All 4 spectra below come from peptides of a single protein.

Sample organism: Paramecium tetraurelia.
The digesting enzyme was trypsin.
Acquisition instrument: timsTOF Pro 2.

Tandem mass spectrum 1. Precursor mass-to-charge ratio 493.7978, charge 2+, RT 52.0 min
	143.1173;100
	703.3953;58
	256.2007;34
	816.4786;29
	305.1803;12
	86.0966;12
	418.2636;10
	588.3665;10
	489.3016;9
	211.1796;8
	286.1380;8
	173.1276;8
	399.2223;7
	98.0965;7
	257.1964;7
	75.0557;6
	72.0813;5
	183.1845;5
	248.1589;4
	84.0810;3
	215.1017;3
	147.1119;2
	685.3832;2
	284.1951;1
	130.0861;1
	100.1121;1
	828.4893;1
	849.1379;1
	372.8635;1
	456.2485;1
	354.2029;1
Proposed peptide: [+57.0215]-IIDVALGTK (prob. 85%)
Peak identities: 143.1173 a1, 703.3953 y7, 256.2007 a2, 816.4786 y8, 305.1803 y3, 86.0966 immonium L/I, 418.2636 y4, 588.3665 y6, 489.3016 y5, 286.1380 internal DVA, 399.2223 b3, 72.0813 immonium V, 248.1589 y2, 84.0810 immonium K-NH3, 215.1017 internal DV, 147.1119 y1, 685.3832 y7-H2O, 284.1951 b2, 130.0861 y1-NH3

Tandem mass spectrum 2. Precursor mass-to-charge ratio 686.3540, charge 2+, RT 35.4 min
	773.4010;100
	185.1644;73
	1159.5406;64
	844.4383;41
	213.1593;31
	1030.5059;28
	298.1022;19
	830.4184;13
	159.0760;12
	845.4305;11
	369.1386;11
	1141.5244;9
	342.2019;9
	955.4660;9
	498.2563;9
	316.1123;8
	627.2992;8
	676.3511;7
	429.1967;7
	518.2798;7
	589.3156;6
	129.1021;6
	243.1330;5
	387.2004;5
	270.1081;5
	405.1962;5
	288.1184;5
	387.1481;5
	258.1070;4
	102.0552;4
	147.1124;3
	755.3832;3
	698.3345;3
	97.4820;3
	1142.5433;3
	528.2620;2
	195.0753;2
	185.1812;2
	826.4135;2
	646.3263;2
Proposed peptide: VIEE[+57.0215]APSALEEK (prob. 90%)
Peak identities: 773.4010 y7, 185.1644 a2, 1159.5406 y10, 844.4383 y8, 213.1593 b2, 1030.5059 y9, 298.1022 internal EE[+57.0215]-H2O, 159.0760 internal SA, 369.1386 internal EE[+57.0215]A-H2O, 1141.5244 y10-H2O, 342.2019 b3, 498.2563 internal PSALE, 316.1123 internal EE[+57.0215], 627.2992 internal PSALEE, 676.3511 y6, 429.1967 internal IEE[+57.0215], 518.2798 y4, 589.3156 y5, 129.1021 y1-H2O, 243.1330 internal IE, 387.2004 y7(2+), 405.1962 y3, 288.1184 internal EE[+57.0215]-CO, 387.1481 internal EE[+57.0215]A, 258.1070 internal E[+57.0215]A, 102.0552 immonium E, 147.1124 y1, 755.3832 y7-H2O, 528.2620 b4

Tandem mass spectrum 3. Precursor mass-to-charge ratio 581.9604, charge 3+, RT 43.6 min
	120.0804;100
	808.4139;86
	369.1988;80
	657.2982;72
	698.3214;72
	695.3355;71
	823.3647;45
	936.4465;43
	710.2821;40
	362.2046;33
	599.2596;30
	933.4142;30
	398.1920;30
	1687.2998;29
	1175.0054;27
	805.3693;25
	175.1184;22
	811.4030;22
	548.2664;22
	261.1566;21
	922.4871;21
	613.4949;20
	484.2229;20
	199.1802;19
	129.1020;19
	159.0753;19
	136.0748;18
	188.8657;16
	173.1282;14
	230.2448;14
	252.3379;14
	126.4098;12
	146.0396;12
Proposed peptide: SQEHNNLLIFE[+57.0215]TNK (prob. 90%)
Peak identities: 120.0804 immonium F, 808.4139 y6, 695.3355 y5, 823.3647 b7, 936.4465 b8, 710.2821 b6, 362.2046 y3, 805.3693 b7-H2O, 548.2664 y4, 261.1566 y2, 129.1020 y1-H2O

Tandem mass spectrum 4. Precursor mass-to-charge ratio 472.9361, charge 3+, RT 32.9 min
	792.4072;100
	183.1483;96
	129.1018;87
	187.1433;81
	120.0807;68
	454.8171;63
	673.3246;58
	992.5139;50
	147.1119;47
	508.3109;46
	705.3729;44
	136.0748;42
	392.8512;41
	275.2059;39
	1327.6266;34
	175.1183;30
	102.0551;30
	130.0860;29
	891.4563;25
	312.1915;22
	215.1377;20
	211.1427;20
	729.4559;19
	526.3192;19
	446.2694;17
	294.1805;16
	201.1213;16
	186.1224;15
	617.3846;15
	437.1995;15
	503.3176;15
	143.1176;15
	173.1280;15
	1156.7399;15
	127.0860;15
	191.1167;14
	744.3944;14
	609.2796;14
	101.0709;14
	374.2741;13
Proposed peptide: PITITVSSDEVKK (prob. 99%)
Peak identities: 792.4072 y7, 183.1483 a2, 129.1018 y1-H2O, 187.1433 internal IT-CO, 992.5139 y9, 147.1119 y1, 508.3109 b5-H2O, 705.3729 y6, 275.2059 y2, 102.0551 immonium E, 130.0860 y1-NH3, 312.1915 b3, 215.1377 internal IT, 211.1427 b2, 526.3192 b5, 294.1805 b3-H2O, 201.1213 internal TV, 503.3176 y4, 173.1280 internal TV-CO, 374.2741 y3

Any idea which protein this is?
Uncharacterized protein (GSPATT00001876001, A0D718).

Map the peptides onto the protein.
IIDVALGTK (68-76), VIEEAPSALEEK (240-251), SQEHNNLLIFETNK (538-551), PITITVSSDEVKK (573-585).

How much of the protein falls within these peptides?
covered=48; length=665 residues; coverage=7%